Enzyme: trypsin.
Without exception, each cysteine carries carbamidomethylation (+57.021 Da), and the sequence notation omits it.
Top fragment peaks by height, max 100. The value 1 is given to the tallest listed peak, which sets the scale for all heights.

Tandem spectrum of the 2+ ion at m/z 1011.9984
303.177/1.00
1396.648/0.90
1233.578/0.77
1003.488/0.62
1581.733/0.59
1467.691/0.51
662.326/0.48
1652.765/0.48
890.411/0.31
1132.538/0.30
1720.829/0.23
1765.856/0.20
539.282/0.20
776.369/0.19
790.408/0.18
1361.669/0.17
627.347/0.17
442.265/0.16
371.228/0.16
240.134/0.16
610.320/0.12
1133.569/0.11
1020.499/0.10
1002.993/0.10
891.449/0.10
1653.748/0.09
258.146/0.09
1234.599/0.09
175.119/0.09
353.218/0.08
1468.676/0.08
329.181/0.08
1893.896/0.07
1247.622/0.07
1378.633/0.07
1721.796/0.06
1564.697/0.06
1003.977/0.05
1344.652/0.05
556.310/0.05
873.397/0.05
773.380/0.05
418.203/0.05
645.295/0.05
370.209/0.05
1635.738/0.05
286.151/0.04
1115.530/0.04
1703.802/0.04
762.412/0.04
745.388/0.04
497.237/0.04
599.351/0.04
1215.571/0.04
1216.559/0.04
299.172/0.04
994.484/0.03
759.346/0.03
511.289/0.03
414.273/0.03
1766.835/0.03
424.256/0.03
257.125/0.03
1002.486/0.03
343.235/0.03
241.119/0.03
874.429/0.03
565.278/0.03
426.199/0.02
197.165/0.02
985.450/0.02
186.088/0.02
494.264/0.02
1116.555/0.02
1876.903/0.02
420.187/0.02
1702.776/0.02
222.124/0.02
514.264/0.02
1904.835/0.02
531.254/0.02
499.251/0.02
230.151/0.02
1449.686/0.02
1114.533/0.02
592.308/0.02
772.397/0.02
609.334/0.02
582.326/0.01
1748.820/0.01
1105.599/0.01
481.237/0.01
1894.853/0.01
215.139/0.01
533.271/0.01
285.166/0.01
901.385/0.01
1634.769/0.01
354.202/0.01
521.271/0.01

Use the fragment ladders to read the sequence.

For the precursor at m/z 1011.9984 in charge state 2+, the neutral mass is 2021.982 Da.

y-ion series, C-terminus onward, starting at 19.018 (water plus a proton):
y1 175.119: +156.101 = R
y2 303.177: +128.058 = Q
y3 418.203: +115.026 = D
y4 565.278: +147.075 = F
y5 662.326: +97.048 = P
y6 776.369: +114.043 = N
y7 890.411: +114.042 = N
y8 1003.488: +113.077 = L/I
y9 1132.538: +129.050 = E
y10 1233.578: +101.040 = T
y11 1396.648: +163.070 = Y
y12 1467.691: +71.043 = A
y13 1581.733: +114.042 = N
y14 1652.765: +71.032 = A
y15 1765.856: +113.091 = L/I
From the last y ion up to MH+: 257.13 = a gap (could be A + W, or E + K, or R + T, in either order)

b series read N-terminus first; origin at a proton (1.007):
b2 258.146: +257.139 = a gap (could be E + K, or R + T, in either order)
b3 371.228: +113.082 = L/I
b4 442.265: +71.037 = A
b5 556.310: +114.045 = N
b6 627.347: +71.037 = A
b7 790.408: +163.061 = Y
b8 891.449: +101.041 = T
b9 1020.499: +129.050 = E
b10 1133.569: +113.070 = L/I
b11 1247.622: +114.053 = N
b12 1361.669: +114.047 = N
b? 1720.829: +359.160 = a gap (residues unknown)
From the last b ion to the whole peptide (MH+, less water): 284.15 = a gap (could be Q + R, in either order)

So far the sequence reads <gap 257.139>LANAYTELNNPFDQR, with masses in place of the unread parts. L = Leu or Ile.

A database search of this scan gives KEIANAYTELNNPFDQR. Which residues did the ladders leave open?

257.139 = KE (calculated 257.138)
Whole peptide: calculated 2021.981 Da, measured 2021.982.

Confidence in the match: very high
Peak annotations: 175.119 is y1; 303.177 is y2; 418.203 is y3; 565.278 is y4; 662.326 is y5; 776.369 is y6; 890.411 is y7; 1003.488 is y8; 1132.538 is y9; 1233.578 is y10; 1396.648 is y11; 1467.691 is y12; 1581.733 is y13; 1652.765 is y14; 1765.856 is y15; 258.146 is b2; 371.228 is b3; 442.265 is b4; 556.310 is b5; 627.347 is b6; 790.408 is b7; 891.449 is b8; 1020.499 is b9; 1133.569 is b10; 1247.622 is b11; 1361.669 is b12; 1720.829 is b15; 285.166 is y2-18; 286.151 is y2-17; 645.295 is y5-17; 759.346 is y6-17; 1114.533 is y9-18; 1215.571 is y10-18; 1216.559 is y10-17; 1378.633 is y11-18; 1449.686 is y12-18; 1564.697 is y13-17; 1634.769 is y14-18; 1635.738 is y14-17; 1748.820 is y15-17; 1876.903 is y16-18; 240.134 is b2-18; 241.119 is b2-17; 353.218 is b3-18; 354.202 is b3-17; 424.256 is b4-18; 539.282 is b5-17; 609.334 is b6-18; 610.320 is b6-17; 772.397 is b7-18; 773.380 is b7-17; 874.429 is b8-17; 1002.486 is b9-18; 1116.555 is b10-17; 1344.652 is b12-17; 1703.802 is b15-17; 230.151 is a2; 343.235 is a3; 414.273 is a4; 599.351 is a6; 762.412 is a7; 1002.993 is prec-18^2+; 186.088 is internal AN; 257.125 is internal ANA; 299.172 is internal IAN; 370.209 is internal IANA; 420.187 is internal ANAY